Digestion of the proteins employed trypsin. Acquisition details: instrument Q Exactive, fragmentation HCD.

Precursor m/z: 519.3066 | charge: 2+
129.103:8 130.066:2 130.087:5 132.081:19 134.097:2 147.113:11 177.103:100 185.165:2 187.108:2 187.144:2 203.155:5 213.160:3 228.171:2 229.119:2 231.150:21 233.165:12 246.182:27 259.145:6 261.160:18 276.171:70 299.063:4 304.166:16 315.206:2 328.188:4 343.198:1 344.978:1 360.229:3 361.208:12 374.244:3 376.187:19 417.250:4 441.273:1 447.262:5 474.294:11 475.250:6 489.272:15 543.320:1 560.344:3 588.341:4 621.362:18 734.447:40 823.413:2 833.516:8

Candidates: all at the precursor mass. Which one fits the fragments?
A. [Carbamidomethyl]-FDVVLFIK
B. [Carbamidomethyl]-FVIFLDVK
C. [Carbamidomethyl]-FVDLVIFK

Answer: B
b and y ions with a match: 2 for A, 9 for B and 4 for C.

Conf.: 85%
Peak identities: y1-H2O = 129.10 | y1-NH3 = 130.09 | y1 = 147.11 | a1 = 177.10 | int VI-CO = 185.17 | int VI = 213.16 | y2-H2O = 228.17 | int LD = 229.12 | int IF-CO = 233.17 | y2 = 246.18 | int IF = 261.16 | a2 = 276.17 | b2 = 304.17 | int LDV = 328.19 | y3-H2O = 343.20 | int VIF = 360.23 | y3 = 361.21 | int IFL = 374.24 | int FLD = 376.19 | b3 = 417.25 | y4 = 474.29 | int IFLD = 489.27 | y5 = 621.36 | y6 = 734.45 | y7 = 833.52